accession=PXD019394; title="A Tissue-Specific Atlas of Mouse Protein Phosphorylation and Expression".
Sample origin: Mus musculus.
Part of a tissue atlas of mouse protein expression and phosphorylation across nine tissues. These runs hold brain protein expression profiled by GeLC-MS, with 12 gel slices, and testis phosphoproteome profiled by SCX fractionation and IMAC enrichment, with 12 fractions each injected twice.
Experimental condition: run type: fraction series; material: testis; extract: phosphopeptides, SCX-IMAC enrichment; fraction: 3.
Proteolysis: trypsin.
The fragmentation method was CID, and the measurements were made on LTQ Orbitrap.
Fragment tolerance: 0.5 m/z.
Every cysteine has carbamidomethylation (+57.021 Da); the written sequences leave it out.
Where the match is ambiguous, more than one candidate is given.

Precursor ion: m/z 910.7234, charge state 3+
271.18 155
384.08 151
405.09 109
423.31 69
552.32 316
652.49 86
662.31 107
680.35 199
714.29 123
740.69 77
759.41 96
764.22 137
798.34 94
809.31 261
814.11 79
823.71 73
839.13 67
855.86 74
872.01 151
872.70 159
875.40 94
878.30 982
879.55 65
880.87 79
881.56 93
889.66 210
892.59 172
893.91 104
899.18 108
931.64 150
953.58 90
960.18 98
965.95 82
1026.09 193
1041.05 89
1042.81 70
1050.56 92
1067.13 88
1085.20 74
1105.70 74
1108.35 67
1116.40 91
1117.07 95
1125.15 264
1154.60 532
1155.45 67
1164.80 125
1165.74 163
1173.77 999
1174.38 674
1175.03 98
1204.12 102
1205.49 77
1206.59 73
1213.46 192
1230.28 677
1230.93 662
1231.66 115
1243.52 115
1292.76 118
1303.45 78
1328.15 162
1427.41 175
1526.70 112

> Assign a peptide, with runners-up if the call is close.
NGVLPDCLTDGADVVS[Phospho]DLEQEEM[Oxidation]K (confident, 99%)

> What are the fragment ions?
271.18  b3
384.08  b4
405.09  y3-H2O or y6^2
423.31  y3
552.32  y4
652.49  y10^2
662.31  y5-H2O
680.35  y5
714.29  b14^2
759.41  y12^2
764.22  b15^2
798.34  b16-H3PO4^2
809.31  y6
823.71  y14^2
855.86  b17-H3PO4^2
872.01  y15-H2O^2
878.30  precursor-H3PO4^3
880.87  y15^2
931.64  y16^2
1026.09  b19^2
1041.05  b20-H3PO4^2
1085.20  b10
1105.70  b21-H3PO4^2
1116.40  y19-H2O^2
1125.15  y20-H3PO4^2 or y19^2
1154.60  b21^2
1173.77  y20^2
1205.49  y10-H3PO4
1206.59  y10-H3PO4+i
1213.46  b12
1230.28  y21^2
1243.52  b23-H3PO4^2
1292.76  b23^2
1303.45  y10
1427.41  b14
1526.70  b15

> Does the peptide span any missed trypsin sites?
It has none.

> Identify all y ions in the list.
y3, y4, y5, y6, y10, y12, y14, y15, y16, y20 and y21.

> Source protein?
Cilia- and flagella-associated protein 36 (Cfap36, Q8C6E0), residues 132 to 155.

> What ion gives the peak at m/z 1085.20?
Ion b10 is the peak at m/z 1085.20: the first 10 residues (NGVLPDCLTD), charge 1+.